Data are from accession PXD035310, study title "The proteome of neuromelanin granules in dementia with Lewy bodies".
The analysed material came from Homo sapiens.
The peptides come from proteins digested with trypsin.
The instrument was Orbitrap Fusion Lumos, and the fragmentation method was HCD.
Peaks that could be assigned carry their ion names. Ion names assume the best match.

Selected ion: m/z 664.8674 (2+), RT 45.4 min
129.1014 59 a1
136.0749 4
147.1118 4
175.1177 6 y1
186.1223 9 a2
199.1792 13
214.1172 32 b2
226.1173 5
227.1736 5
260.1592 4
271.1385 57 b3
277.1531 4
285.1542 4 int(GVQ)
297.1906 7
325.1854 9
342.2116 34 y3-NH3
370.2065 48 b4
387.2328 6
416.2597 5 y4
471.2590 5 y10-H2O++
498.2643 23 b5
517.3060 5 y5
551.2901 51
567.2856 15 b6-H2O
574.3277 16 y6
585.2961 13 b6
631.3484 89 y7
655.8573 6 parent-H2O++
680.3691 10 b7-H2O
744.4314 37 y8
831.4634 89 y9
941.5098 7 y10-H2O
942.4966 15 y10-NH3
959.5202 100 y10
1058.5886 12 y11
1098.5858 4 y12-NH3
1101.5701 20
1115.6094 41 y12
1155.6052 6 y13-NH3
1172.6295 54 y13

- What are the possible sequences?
  (cam)-VGGVQSLGGTGALR (confidence 90%)

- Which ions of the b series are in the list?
  b2, b3, b4, b5 and b6.